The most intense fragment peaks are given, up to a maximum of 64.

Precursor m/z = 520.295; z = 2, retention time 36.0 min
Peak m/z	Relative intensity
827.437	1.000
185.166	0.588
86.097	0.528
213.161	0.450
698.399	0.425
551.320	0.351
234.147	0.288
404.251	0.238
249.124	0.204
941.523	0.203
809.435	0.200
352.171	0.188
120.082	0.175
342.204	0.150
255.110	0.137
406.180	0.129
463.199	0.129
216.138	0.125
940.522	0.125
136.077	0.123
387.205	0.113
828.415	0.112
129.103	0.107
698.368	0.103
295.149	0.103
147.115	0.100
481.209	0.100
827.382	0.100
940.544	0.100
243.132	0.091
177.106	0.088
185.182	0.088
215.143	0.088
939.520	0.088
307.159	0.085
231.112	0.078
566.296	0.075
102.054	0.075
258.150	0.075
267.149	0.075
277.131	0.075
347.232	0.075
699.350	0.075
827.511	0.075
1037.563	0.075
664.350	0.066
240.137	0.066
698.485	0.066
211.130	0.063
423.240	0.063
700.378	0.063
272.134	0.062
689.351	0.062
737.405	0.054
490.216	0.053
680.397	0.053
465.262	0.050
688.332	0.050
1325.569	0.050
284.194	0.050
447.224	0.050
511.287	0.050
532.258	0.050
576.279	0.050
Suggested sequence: VLEFFGLSK
Probability: 0.99
Calculated monoisotopic mass: 1038.5750 Da
Share of listed intensity explained: 62%
Bond coverage: 8 of 8
Taxon: Schistosoma haematobium
Measured neutral mass: 1038.575 Da
Fragment assignments:
86.097  immonium L/I
120.082  immonium F
129.103  y1-H2O
147.115  y1
185.166  a2
213.161  b2
216.138  y2-H2O
234.147  y2
240.137  internal GLS-H2O
258.150  internal GLS
267.149  internal FF-CO
295.149  internal FF
342.204  b3
347.232  y3
352.171  internal FFG
404.251  y4
481.209  internal EFFG
511.287  precursor-H2O^2
551.320  y5
698.399  y6
809.435  y7-H2O
827.437  y7
940.522  y8

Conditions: Biological source: Schistosoma haematobium. Proteolysis: trypsin. Run on TripleTOF 5600.